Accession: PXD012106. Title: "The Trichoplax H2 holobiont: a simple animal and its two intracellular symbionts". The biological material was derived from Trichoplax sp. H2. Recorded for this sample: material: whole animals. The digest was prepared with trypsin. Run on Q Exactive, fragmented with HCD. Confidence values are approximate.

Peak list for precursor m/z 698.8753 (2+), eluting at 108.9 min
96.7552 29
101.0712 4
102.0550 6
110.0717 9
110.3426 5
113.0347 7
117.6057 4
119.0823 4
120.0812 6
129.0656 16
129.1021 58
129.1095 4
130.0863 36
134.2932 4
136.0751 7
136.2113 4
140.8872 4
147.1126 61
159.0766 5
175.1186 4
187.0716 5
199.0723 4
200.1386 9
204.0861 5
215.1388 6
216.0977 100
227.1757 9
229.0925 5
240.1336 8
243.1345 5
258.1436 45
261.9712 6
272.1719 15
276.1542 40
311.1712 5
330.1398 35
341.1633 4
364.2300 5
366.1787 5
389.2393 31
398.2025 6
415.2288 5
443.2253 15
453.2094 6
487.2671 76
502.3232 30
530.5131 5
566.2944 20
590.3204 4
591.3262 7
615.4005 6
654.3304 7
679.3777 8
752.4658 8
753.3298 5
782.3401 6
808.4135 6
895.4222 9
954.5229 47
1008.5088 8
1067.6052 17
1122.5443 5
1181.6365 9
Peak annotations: 147.1126 (y1), 276.1542 (y2), 389.2393 (y3), 502.3232 (y4), 615.4005 (y5), 752.4658 (y6), 954.5229 (y8), 1067.6052 (y9), 1181.6365 (y10), 591.3262 (y10++), 216.0977 (b2), 330.1398 (b3), 443.2253 (b4), 782.3401 (b7), 895.4222 (b8), 1008.5088 (b9), 129.1021 (y1-H2O), 130.0863 (y1-NH3), 258.1436 (y2-H2O), 199.0723 (b2-NH3), 415.2288 (a4), 215.1388 (int. IE-CO), 227.1757 (int. II), 229.0925 (int. NN), 243.1345 (int. IE), 366.1787 (int. DHI), 453.2094 (int. LSDH), 102.0550 (immonium E), 110.0717 (immonium H)
ID: TNNLSDHIIIEK
How sure: very strong
Calculated mass: 1395.7358 Da; Explained intensity: 67%; Cleavages seen: 9 of 11; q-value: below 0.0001; Protein match: Large ribosomal subunit protein eL22 (TRIADDRAFT_18459, B3RI65); Protein positions: 41-52